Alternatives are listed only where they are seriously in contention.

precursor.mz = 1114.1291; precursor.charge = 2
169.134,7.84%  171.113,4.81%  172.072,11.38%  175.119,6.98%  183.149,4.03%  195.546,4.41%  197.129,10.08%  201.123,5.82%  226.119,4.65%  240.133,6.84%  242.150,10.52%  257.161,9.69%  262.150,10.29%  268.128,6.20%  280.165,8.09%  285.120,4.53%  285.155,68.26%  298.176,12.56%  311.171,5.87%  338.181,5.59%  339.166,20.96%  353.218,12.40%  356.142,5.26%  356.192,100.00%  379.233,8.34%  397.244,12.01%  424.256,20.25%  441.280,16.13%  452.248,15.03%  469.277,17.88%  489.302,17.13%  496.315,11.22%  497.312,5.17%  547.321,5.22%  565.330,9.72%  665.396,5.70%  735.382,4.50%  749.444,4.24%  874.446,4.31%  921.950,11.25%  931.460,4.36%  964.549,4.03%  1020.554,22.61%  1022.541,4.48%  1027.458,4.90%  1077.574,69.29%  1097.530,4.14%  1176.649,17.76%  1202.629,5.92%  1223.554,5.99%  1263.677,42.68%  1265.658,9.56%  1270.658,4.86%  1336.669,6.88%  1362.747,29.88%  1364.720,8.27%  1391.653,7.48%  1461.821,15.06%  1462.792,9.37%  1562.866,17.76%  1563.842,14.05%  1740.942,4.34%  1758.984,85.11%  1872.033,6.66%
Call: NGLALPVTVVSVGPC[+71.0371]FITQLK
Conf.: 70%
Observed mass: 2226.244 Da
Peak assignments: b4+ (356.192), y16+ (1758.984), y9+ (1077.574), b3+ (285.155), y11+ (1263.677), y12+ (1362.747), y8+ (1020.554), b4-NH3+ (339.166), b5+ (469.277), y10+ (1176.649), y14+ (1562.866), y4+ (489.302), a5+ (441.280), y13+ (1461.821), b5-NH3+ (452.248), int PVT (298.176), int PVTV (397.244), b2+ (172.072), int PVTVV (496.315), int QL (242.150), int PV (197.129), a3+ (257.161), int PVT-H2O (280.165), int PV-CO (169.134), b3-NH3+ (268.128), int VT (201.123), b7+ (665.396), b4-H2O+ (338.181), int GL (171.113)

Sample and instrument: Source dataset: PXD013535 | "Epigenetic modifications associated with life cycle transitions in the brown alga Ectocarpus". Species of origin: Ectocarpus siliculosus. Conditions of this sample: strain: Ec32; material: histones from isolated nuclei; extract: acid-extracted histones, SDS-PAGE gel band, protease digest. The peptides result from digestion with trypsin. Which instrument and fragmentation? Q Exactive HF-X and HCD.